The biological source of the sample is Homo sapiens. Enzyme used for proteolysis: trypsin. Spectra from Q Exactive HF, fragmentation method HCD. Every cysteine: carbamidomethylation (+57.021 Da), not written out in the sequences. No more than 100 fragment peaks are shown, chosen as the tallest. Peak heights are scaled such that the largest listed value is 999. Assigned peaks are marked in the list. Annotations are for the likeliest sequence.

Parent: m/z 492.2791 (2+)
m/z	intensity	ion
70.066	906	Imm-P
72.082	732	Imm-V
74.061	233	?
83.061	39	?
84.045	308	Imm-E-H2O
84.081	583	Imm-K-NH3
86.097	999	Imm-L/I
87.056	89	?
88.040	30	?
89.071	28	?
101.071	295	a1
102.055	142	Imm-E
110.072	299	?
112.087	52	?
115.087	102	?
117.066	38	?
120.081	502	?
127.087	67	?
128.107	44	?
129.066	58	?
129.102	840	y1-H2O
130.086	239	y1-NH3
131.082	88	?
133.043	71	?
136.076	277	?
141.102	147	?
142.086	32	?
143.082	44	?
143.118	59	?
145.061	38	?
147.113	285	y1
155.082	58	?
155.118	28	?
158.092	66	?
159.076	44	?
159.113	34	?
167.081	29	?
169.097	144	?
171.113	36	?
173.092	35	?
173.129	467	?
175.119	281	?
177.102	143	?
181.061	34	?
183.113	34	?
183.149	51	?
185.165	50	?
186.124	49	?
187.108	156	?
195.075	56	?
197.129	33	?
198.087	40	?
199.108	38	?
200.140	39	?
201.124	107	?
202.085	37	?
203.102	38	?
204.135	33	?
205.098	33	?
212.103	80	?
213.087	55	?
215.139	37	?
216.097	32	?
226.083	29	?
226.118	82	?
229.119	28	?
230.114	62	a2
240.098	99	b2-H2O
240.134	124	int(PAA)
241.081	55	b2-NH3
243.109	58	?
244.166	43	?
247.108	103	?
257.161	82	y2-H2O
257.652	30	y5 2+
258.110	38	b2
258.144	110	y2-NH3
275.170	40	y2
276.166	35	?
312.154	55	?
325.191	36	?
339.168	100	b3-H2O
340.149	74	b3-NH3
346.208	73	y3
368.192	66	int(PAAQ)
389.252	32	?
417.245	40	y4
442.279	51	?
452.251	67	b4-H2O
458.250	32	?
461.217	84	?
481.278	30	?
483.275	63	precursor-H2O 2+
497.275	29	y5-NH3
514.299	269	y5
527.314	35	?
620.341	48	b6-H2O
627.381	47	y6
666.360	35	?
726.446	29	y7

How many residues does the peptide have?
A total of 9 residues.

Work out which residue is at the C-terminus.
Lysine, written K.

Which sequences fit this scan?
QEVLPAAQK (99%)

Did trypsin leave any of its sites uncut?
No, none.

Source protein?
Zinc finger protein 446 (ZNF446, Q9NWS9), residues 122 to 130.

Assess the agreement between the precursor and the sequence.
The calculated m/z equals 492.2796; accordingly, the error equals -1.1 ppm.